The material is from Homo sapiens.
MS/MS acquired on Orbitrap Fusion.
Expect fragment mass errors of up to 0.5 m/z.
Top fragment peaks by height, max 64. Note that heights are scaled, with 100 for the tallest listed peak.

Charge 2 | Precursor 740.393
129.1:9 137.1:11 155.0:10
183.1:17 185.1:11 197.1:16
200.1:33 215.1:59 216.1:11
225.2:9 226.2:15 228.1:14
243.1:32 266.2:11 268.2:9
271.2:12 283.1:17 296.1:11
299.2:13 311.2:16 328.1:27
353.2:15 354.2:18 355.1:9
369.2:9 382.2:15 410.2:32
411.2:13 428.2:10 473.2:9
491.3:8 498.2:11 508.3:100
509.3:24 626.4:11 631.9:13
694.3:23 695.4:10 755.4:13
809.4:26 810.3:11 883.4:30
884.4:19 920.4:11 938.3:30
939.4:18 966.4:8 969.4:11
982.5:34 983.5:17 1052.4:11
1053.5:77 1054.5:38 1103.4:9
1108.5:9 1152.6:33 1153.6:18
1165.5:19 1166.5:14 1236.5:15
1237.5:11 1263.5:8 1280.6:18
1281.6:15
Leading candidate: AQQVAVQEQEIAR[+10.0083]
Reliability: 99%
Close rivals: -
Chemical formula: C55[13C]6H104N16[15N]4O22 | Share of listed intensity explained: 40% | Backbone bonds with an ion: 9 of 12 | Protein: Flotillin-1 (FLOT1, O75955) | Species: Homo sapiens
Explained peaks: 185.1 -> y1; 369.2 -> y3; 626.4 -> y5; 755.4 -> y6; 883.4 -> y7; 982.5 -> y8; 1053.5 -> y9; 1152.6 -> y10; 1280.6 -> y11; 200.1 -> b2; 328.1 -> b3; 1263.5 -> y11-NH3; 183.1 -> b2-NH3; 311.2 -> b3-NH3; 410.2 -> b4-NH3; 498.2 -> b5 or y4; 884.4 -> y7 isotope; 983.5 -> y8 isotope; 1054.5 -> y9 isotope; 1153.6 -> y10 isotope; 1281.6 -> y11 isotope